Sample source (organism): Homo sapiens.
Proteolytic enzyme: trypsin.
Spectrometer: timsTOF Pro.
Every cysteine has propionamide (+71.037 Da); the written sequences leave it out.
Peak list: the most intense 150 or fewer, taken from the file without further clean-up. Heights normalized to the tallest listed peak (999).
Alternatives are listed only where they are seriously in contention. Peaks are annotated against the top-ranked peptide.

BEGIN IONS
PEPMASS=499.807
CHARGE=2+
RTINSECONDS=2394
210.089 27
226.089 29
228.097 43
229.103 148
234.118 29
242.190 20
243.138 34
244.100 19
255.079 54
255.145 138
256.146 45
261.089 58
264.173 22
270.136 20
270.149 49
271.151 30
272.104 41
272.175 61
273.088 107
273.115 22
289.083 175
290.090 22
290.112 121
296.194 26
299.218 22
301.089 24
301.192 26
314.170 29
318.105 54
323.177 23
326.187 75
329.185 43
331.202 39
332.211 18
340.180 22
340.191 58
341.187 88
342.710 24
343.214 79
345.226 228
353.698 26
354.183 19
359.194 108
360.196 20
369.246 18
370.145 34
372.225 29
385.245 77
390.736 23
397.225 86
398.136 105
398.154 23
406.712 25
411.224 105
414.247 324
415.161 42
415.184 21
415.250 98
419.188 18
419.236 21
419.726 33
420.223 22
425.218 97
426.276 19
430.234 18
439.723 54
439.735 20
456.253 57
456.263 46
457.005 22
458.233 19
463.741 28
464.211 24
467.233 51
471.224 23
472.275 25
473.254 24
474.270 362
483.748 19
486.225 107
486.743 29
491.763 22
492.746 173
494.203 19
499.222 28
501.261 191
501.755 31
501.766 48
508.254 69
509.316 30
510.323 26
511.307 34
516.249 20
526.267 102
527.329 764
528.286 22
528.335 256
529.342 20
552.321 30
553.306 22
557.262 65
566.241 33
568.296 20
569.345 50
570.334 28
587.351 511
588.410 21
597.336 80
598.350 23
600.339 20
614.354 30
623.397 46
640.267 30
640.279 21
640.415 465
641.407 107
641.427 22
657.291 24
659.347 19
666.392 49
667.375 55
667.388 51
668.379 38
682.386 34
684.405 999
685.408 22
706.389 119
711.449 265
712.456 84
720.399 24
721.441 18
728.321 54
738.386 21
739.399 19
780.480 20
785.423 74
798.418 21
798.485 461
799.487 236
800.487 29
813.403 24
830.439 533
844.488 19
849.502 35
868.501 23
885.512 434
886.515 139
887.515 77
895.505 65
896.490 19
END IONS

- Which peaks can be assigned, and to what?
  * 255.145 = y2-NH3
* 256.146 = y2-NH3 M+1
* 264.173 = y5 2+
* 270.149 = b3-H2O
* 272.175 = y2
* 326.187 = y3-NH3
* 341.187 = b4-H2O
* 343.214 = y3
* 359.194 = b4
* 360.196 = b4 M+1
* 385.245 = int(SAII)
* 390.736 = y8-H2O 2+
* 397.225 = y4-NH3
* 414.247 = y4
* 415.250 = y4 M+1
* 472.275 = b5
* 527.329 = y5
* 528.335 = y5 M+1
* 529.342 = y5 M+2
* 623.397 = y6-NH3
* 640.415 = y6
* 711.449 = y7
* 712.456 = y7 M+1
* 780.480 = y8-H2O
* 798.485 = y8
* 799.487 = y8 M+1
* 800.487 = y8 M+2
* 868.501 = y9-NH3
* 885.512 = y9
* 886.515 = y9 M+1
* 887.515 = y9 M+2

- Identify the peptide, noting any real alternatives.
  LSSAIIAAPR
Conf.: 99%

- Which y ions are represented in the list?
  y2, y3, y4, y5, y6, y7, y8 and y9.